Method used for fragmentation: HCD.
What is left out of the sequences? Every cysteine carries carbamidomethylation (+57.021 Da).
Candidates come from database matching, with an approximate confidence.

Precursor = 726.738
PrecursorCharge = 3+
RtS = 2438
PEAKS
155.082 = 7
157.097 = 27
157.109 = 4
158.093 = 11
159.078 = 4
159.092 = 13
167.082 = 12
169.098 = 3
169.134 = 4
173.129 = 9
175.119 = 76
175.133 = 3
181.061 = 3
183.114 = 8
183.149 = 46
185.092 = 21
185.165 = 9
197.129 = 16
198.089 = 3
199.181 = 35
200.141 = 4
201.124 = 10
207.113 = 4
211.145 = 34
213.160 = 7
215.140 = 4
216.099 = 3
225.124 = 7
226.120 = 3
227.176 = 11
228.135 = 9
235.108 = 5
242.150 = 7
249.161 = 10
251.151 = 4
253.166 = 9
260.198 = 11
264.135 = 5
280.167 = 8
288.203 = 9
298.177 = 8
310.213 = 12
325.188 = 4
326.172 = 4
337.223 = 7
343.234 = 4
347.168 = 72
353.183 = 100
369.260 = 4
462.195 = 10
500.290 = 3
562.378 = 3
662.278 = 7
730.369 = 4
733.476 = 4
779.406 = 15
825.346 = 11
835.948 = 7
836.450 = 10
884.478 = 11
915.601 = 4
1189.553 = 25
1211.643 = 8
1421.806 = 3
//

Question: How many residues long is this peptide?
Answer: The peptide has 20 residues.

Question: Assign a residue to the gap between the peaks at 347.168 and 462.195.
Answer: The spacing of 115.027 matches aspartate (D), whose residue mass is 115.027.

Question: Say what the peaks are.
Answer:
  157.109 y1-H2O
  158.093 y1-NH3
  175.119 y1
  199.181 a2
  227.176 b2
  280.167 int(LPS-H2O)
  298.177 int(LPS)
  310.213 int(PLV)
  347.168 y3
  369.260 int(VLR)
  462.195 y4
  662.278 y6
  779.406 y14^2+
  825.346 y7
  835.948 y15^2+
  836.450 y15^2+ iso1
  884.478 y16^2+
  1189.553 y11

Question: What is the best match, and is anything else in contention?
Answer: ILPSPLVLRPGPIYAEDGDR 99%

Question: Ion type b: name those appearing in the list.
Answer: b2.